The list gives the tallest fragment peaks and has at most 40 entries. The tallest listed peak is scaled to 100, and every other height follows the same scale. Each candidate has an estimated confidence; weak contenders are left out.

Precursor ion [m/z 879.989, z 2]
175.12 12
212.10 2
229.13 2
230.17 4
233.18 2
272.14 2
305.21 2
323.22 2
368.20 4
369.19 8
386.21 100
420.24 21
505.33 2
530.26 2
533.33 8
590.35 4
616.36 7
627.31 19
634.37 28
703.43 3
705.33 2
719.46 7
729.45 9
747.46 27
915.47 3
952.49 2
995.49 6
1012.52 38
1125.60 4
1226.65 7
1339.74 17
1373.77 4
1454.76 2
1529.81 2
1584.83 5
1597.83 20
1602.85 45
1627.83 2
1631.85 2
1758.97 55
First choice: [TMTpro]-DITIPPLGFDPNR, probability 0.99
Mods: a TMTpro tag on the N-terminus
Theoretical neutral mass: 1757.9637 Da
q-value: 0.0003
Residues whose order the peaks leave open: P6-L7, G8-D10, P11-N12
Annotation:
175.12 12 y1
212.10 2 internal PN
229.13 2 ?
230.17 4 ?
233.18 2 ?
272.14 2 y2-NH3
305.21 2 intact tag
323.22 2 ?
368.20 4 y3-H2O
369.19 8 y3-NH3
386.21 100 y3
420.24 21 b1
505.33 2 a2
530.26 2 internal PLGFD
533.33 8 b2
590.35 4 ?
616.36 7 b3-H2O
627.31 19 internal PPLGFD
634.37 28 b3
703.43 3 ?
705.33 2 y6
719.46 7 a4
729.45 9 b4-H2O
747.46 27 b4
915.47 3 y8
952.49 2 ?
995.49 6 y9-NH3
1012.52 38 y9
1125.60 4 y10
1226.65 7 y11
1339.74 17 y12
1373.77 4 b10
1454.76 2 ?
1529.81 2 ?
1584.83 5 ?
1597.83 20 ?
1602.85 45 ?
1627.83 2 ?
1631.85 2 ?
1758.97 55 parent

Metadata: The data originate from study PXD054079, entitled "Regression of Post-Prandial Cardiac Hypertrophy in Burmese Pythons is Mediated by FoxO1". Taxonomy: Python bivittatus. Protease for the digest: trypsin. Spectrometer: Q Exactive HF-X. Where isotope peaks gave a fragment's charge, it was converted to its singly charged m/z.